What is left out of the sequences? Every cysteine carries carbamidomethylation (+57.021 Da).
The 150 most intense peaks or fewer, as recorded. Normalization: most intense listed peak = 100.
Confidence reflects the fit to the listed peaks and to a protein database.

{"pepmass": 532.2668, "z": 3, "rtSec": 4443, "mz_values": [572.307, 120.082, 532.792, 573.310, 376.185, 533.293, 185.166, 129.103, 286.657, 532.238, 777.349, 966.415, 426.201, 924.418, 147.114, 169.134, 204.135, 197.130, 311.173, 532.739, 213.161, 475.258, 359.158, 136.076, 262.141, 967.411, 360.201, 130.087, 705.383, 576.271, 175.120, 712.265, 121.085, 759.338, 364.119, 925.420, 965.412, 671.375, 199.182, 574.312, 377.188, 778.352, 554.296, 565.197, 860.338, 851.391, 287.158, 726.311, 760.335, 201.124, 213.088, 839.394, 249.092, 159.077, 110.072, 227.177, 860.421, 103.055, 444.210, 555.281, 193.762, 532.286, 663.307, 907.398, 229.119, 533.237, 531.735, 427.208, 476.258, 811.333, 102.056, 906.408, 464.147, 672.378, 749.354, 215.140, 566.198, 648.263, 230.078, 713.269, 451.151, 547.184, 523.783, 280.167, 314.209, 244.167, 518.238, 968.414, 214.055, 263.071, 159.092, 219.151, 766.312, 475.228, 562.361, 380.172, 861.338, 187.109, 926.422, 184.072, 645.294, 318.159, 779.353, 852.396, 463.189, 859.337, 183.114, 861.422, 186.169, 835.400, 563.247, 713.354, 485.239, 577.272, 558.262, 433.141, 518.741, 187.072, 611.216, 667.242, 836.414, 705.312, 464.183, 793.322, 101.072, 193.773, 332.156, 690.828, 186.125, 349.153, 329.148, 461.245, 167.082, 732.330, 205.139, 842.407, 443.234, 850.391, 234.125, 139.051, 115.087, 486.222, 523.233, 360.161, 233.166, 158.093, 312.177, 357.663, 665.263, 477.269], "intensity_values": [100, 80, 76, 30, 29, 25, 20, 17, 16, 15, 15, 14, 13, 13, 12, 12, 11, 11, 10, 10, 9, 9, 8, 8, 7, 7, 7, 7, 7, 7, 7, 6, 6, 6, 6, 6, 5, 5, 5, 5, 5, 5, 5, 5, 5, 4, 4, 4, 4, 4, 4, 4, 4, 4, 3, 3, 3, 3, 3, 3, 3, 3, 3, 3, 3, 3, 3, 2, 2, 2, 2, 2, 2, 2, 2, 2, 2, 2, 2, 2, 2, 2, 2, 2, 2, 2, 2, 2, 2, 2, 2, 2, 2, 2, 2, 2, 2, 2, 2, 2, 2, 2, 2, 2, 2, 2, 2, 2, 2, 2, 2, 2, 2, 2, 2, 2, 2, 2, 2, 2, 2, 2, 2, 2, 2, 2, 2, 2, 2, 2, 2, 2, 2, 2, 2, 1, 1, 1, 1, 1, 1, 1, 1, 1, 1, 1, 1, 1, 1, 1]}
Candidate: IVTM[+15.9949]DSNFVPVNDK
Probability: 0.99
Runners-up: none close
Modifications: oxidation on M4
Elemental formula: C69H111N17O24S
Calculated monoisotopic mass: 1593.7709 Da
Mass error: +4.8 ppm
Explained intensity: 61%
From protein: Alpha-2-macroglobulin-like protein 1 (A2ML1, A8K2U0)
Location: 141-154
Organism: Homo sapiens
Stretches of unproven order: I1-V2
Peak assignments: [(572.307, "y5"), (120.082, "F immonium"), (573.310, "y5 isotope"), (376.185, "y3"), (185.166, "a2"), (129.103, "y1-H2O"), (286.657, "y5++"), (777.349, "b7"), (426.201, "internal PVND"), (924.418, "b8"), (147.114, "y1"), (169.134, "internal VP-CO"), (197.130, "internal VP"), (311.173, "internal PVN"), (213.161, "b2"), (475.258, "y4"), (359.158, "y3-NH3"), (262.141, "y2"), (130.087, "y1-NH3"), (576.271, "b5"), (121.085, "F immonium isotope"), (759.338, "b7-H2O"), (364.119, "internal TM[+15.9949]D"), (925.420, "b8 isotope"), (671.375, "y6"), (574.312, "y5 2nd isotope"), (377.188, "y3 isotope"), (778.352, "b7 isotope"), (554.296, "y5-H2O"), (287.158, "y5++ isotope"), (760.335, "b7-H2O isotope"), (201.124, "internal VT"), (249.092, "internal TM[+15.9949]"), (860.421, "b8-CH4SO"), (555.281, "y5-NH3"), (663.307, "b6"), (907.398, "b8-NH3"), (427.208, "internal PVND isotope"), (476.258, "y4 isotope"), (906.408, "b8-H2O"), (464.147, "internal M[+15.9949]DSN"), (672.378, "y6 isotope"), (749.354, "a7"), (230.078, "internal ND"), (451.151, "internal TM[+15.9949]DS"), (314.209, "b3"), (263.071, "internal M[+15.9949]D"), (926.422, "b8 2nd isotope"), (645.294, "b6-H2O"), (779.353, "b7 2nd isotope"), (463.189, "internal VTM[+15.9949]D"), (183.114, "internal VT-H2O"), (861.422, "b8-CH4SO isotope"), (186.169, "a2 isotope"), (713.354, "b7-CH4SO"), (577.272, "b5 isotope"), (558.262, "b5-H2O"), (464.183, "internal DSNF"), (349.153, "internal SNF"), (329.148, "internal VND"), (461.245, "b4"), (443.234, "b4-H2O"), (360.161, "y3-NH3 isotope"), (312.177, "internal PVN isotope")]

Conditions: Origin (species): Homo sapiens. Experimental condition: material: saliva; clinical group: healthy. Protease for the digest: trypsin. Which fragmentation method? HCD.